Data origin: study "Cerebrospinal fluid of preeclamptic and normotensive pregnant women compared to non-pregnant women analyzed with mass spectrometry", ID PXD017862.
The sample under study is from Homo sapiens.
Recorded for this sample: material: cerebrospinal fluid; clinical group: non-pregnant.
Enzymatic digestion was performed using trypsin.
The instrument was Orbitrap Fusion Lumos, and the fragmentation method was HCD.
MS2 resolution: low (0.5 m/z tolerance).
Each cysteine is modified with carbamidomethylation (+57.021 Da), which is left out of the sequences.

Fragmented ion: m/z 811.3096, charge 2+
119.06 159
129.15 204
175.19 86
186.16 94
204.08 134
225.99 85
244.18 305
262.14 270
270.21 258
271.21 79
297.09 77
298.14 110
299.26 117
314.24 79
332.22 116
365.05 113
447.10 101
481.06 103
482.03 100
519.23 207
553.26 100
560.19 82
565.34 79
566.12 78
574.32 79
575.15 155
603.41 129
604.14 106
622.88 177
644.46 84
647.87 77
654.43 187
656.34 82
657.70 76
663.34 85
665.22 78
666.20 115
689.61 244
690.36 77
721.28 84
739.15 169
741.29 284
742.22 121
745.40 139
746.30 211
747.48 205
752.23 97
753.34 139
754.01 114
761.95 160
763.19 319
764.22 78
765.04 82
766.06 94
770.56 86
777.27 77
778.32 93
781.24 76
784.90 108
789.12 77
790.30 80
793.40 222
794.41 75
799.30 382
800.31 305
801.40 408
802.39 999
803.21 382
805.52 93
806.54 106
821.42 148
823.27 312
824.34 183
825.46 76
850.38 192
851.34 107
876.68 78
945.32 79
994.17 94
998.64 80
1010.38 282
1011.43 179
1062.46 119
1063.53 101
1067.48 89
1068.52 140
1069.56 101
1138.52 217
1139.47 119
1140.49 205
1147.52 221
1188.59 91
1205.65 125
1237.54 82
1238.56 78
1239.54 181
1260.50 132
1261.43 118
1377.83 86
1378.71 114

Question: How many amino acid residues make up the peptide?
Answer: The peptide has 13 residues.

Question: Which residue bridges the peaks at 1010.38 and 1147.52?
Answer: Gap of 137.14 observed, consistent with residue mass 137.06 for histidine (H).

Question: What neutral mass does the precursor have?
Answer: First m/z − 1.00728, then × 2: 1620.605 Da.

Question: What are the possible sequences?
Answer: {"ENACHCSEDCLAR": "high"}

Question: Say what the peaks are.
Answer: 175.19 [y1], 519.23 [y4], 763.19 [y6], 850.38 [y7], 1010.38 [y8], 1147.52 [y9], 574.32 [y9 2+], 654.43 [y10 2+], 1378.71 [y11], 244.18 [b2], 565.34 [y9-H2O 2+], 225.99 [b2-H2O], 297.09 [b3-H2O], 298.14 [b3-NH3], 447.10 [a4], 802.39 [p-H2O 2+], 764.22 [y6 13C], 851.34 [y7 13C], 1011.43 [y8 13C]